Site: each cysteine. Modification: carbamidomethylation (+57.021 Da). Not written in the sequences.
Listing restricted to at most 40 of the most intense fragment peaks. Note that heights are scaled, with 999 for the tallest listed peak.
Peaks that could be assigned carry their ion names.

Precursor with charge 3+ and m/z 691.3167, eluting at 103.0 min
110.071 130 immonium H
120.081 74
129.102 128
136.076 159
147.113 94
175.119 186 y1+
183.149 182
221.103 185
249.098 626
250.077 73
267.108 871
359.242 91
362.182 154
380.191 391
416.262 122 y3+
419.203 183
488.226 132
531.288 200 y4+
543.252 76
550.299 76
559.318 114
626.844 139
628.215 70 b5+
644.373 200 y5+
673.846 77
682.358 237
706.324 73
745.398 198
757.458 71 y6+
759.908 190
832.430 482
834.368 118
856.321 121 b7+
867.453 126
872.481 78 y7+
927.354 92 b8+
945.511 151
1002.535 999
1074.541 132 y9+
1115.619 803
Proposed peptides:
1. SHENCLDAASDDLLDLQR [0.99]
Modified residues: only the fixed ones
Formula: C83H134N26O34S
Bonds covered: 10 of 17
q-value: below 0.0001
Taxon: Mus musculus
Probably mixed in: EHLGLSWAELAR (2+), giving b2+ (267.11), y3+ (359.24), b3+ (380.19), b5+ (550.30), y5+ (559.32), y6+ (745.40), y7+ (832.43), y8+ (945.51), y9+ (1002.54), y10+ (1115.62)

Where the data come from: The sample derives from Mus musculus. Conditions of this sample: genotype: wild type; material: spleen; extract: integral membrane fraction (carbonate-extracted); time: adult. The sample was digested using trypsin.